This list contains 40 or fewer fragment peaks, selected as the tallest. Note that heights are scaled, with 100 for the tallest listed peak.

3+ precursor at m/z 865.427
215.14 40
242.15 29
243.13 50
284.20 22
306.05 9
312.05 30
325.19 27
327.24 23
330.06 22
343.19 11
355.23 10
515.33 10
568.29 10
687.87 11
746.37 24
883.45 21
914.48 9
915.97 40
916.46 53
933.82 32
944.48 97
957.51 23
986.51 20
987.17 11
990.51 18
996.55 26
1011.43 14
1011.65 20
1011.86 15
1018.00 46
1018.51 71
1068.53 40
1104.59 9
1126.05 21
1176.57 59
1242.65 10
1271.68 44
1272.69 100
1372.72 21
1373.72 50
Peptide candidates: {"IETDTFGPIEVAADRYWGAQAQR": "90%"}
Modifications: none
Molecular formula: C115H172N32O37
Theoretical neutral mass: 2593.2561 Da
Share of listed intensity explained: 48%
Taxon: Caulobacter vibrioides
Precursor neutral mass: 2593.259 Da
Assignments:
m/z 944.48: y17^2
m/z 1018.51: y18^2 iso1
m/z 1176.57: y21^2
m/z 916.46: y16^2 iso1
m/z 243.13: b2
m/z 1018.00: y18^2
m/z 1068.53: y19^2
m/z 915.97: y16^2
m/z 215.14: a2
m/z 242.15: internal VAA
m/z 746.37: y13^2
m/z 1126.05: y20^2
m/z 568.29: y9^2

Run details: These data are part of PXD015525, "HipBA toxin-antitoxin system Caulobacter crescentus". The sample comes from Caulobacter vibrioides NA1000. Sample conditions: strain: NA1000; material: cells; genotype: wild type; time: exponential phase; medium: PYE; extract: SCX fraction, IMAC phosphopeptide enrichment. The sample was digested using trypsin. The mass spectrometer used was Q Exactive, with HCD as the fragmentation method.